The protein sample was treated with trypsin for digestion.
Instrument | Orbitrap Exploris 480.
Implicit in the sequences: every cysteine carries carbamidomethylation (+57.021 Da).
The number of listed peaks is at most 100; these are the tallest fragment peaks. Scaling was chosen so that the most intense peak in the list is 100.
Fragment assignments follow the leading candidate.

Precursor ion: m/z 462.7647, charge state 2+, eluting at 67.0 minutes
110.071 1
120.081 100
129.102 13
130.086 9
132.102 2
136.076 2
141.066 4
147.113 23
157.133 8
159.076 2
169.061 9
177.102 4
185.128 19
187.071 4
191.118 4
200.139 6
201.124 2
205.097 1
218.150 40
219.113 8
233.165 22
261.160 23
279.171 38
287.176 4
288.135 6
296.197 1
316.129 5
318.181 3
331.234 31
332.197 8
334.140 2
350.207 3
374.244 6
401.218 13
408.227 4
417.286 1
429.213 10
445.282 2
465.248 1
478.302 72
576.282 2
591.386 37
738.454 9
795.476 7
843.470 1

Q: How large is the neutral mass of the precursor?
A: 923.515 Da. Working: subtract the proton mass 1.00728 from the m/z, then multiply by 2.

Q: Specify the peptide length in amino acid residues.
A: Length: 8 residues.

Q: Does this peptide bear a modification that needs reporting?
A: No, there is none to report.

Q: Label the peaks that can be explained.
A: 147.113 = y1+ +K; 218.150 = y2+ +A; 331.234 = y3+ +L; 478.302 = y4+ +F; 591.386 = y5+ +L; 296.197 = y5++; 738.454 = y6+ +F; 795.476 = y7+ +G; 187.071 = b2+ +EG; 334.140 = b3+ +F; 129.102 = y1-H2O+; 130.086 = y1-NH3+; 200.139 = y2-H2O+; 201.124 = y2-NH3+; 169.061 = b2-H2O+; 316.129 = b3-H2O+; 429.213 = b4-H2O+; 576.282 = b5-H2O+; 159.076 = a2+; 157.133 = int(LA-CO); 177.102 = int(GF-CO); 185.128 = int(LA); 205.097 = int(GF); 233.165 = int(FL-CO); 261.160 = int(FL); 318.181 = int(GFL); 332.197 = int(FLA); 374.244 = int(LFL); 408.227 = int(FLF); 445.282 = int(LFLA); 465.248 = int(GFLF); 120.081 = imm. F

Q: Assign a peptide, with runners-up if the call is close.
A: EGFLFLAK
Reliability: very strong, 99%

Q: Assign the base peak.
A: The identity of the m/z 120.081 peak is imm. F: the immonium ion of phenylalanine.

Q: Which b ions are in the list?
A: b2 and b3.

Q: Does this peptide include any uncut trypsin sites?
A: No site was missed.